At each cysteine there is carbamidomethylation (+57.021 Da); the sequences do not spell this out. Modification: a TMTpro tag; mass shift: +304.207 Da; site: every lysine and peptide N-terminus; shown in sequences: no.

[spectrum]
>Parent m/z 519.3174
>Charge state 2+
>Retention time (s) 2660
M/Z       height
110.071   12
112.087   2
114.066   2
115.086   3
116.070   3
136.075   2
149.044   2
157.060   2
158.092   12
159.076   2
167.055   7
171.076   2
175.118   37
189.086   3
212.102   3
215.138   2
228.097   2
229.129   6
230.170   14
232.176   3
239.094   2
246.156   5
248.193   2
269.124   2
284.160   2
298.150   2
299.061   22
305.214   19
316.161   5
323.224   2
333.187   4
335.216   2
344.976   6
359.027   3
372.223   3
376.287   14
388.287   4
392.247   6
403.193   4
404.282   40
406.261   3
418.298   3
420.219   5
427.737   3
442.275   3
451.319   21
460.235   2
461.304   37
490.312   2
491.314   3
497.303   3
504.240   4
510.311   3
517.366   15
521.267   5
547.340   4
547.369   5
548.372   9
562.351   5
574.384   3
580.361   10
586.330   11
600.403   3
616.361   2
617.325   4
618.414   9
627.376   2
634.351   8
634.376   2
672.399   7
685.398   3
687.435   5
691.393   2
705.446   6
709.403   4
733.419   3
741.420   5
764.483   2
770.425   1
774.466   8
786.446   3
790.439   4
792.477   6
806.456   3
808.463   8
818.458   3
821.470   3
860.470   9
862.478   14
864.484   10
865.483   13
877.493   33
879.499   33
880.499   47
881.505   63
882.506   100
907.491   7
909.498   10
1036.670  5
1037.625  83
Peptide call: TVLSSAR
ID confidence: fairly high, 90%
Modifications: only the fixed ones | Chemical formula: C38[13C]7H81N11[15N]2O14 | Explained intensity: 24% | Protein: Ral GTPase-activating protein subunit alpha-1 (Ralgapa1, Q6GYP7) | Location: 1275-1281 | Organism: Mus musculus | Neutral mass: 1036.620 Da | Residues whose order the peaks leave open: V2-L3
Marked peaks:
112.087 → R-NH3 immonium
158.092 → y1-NH3
175.118 → y1
229.129 → y2-NH3
246.156 → y2
305.214 → whole tag
316.161 → y3-NH3
333.187 → y3
403.193 → y4-NH3
406.261 → b1
420.219 → y4
510.311 → precursor-H2O 2+
600.403 → b3-H2O
618.414 → b3
687.435 → b4-H2O
705.446 → b4
764.483 → a5
774.466 → b5-H2O
792.477 → b5
1037.625 → precursor

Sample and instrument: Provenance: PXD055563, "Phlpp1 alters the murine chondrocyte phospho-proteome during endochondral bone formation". The biological material was derived from Mus musculus. Conditions of this sample: material: chondrocytes; extract: total protein (unenriched); fraction: 11. Proteolytic enzyme: trypsin. Acquisition was done on Orbitrap Fusion Lumos.